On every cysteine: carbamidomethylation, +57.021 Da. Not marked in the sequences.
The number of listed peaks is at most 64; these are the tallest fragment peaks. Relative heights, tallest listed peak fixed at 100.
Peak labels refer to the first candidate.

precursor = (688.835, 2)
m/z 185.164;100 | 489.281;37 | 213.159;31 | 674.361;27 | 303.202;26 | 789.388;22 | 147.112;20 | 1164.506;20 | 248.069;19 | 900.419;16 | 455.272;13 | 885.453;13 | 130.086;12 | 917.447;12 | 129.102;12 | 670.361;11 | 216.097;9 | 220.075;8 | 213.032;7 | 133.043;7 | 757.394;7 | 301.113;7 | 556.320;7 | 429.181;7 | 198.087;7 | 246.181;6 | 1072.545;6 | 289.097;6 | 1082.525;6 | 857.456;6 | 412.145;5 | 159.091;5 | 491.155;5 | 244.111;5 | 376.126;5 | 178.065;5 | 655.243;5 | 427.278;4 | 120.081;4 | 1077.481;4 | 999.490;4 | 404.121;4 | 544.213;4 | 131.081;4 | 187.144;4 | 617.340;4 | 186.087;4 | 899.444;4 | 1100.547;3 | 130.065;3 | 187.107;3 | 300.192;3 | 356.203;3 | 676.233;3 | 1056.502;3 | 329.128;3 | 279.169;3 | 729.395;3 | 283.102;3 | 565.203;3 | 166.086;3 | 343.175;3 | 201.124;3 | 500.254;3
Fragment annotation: 129.10: y1-H2O, 130.09: y1-NH3, 133.04: immonium C(cam), 147.11: y1, 159.09: immonium W, 185.16: a2, 186.09: internal GQ, 187.11: internal VS, 213.16: b2, 220.08: internal SC-CO, 246.18: y2, 248.07: internal SC, 289.10: internal CQ, 300.19: b3, 301.11: internal QDG, 303.20: y3, 343.18: internal WGV, 376.13: internal SCQ, 404.12: internal CQD, 489.28: y4, 491.16: internal SCQD, 617.34: y5, 674.36: y6, 789.39: y7, 899.44: y8-H2O, 900.42: y8-NH3, 917.45: y8, 1077.48: y9, 1164.51: y10
Peptide: LVSCQDGQWGVK - firm
Modified residues: only the fixed ones; Molecular formula: C59H93N17O19S; Theoretical neutral mass: 1375.6554 Da; Bond coverage: 10 of 11; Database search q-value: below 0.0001; From protein: JmjC domain-containing protein (PMI0883, B4EVF7); Taxon: Proteus mirabilis; Precursor neutral mass: 1375.655 Da

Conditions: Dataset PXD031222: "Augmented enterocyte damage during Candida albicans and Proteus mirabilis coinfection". The study covers Candida albicans and Proteus mirabilis HI4320. Conditions of this sample: strain: HI4320; medium: KBM cell culture medium; treatment: none (unconditioned medium); time: 5 h. Digestion enzyme: trypsin. Note that the instrument was Q Exactive HF.